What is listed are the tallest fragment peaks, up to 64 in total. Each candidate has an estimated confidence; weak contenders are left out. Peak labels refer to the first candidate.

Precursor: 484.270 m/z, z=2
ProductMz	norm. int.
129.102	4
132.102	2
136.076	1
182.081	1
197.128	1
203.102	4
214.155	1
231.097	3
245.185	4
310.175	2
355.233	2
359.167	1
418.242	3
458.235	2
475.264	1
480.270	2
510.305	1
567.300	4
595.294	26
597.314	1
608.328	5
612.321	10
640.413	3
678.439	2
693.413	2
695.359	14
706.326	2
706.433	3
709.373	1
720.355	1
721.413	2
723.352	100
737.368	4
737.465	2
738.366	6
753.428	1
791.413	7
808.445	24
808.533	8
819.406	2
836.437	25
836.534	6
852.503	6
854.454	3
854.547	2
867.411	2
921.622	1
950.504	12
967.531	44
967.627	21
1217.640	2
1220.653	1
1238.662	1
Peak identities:
  132.10 y1
  245.19 y2
  510.31 y4
  852.50 y7
  359.17 b3
  458.24 b4
  595.29 b5
  723.35 b6
  836.44 b7
  355.23 y3-H2O
  418.24 y7-NH3 2+
  706.33 b6-NH3
  819.41 b7-NH3
  567.30 a5
  695.36 a6
  808.45 a7
  475.26 parent-H2O 2+
  967.53 parent
  480.27 int SRVH
Interpretation: DSRVHQIL [near certain, 99%]
Bond coverage: 6 of 7 | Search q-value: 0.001 | From protein: Isobutyryl-CoA dehydrogenase, mitochondrial (ACAD8, Q9UKU7) | Protein positions: 390-397 | Species: Homo sapiens | Order not fixed by the main ion series: S2-R3

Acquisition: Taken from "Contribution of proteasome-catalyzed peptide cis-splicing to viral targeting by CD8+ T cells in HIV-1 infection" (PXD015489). The biological material was derived from Homo sapiens. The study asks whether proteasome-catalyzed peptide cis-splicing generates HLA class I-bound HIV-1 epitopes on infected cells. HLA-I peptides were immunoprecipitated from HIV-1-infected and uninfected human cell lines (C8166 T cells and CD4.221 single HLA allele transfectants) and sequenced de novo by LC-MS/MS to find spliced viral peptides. The spectra come from peptides that were not subjected to protease digestion. Data were collected on Orbitrap Fusion Lumos.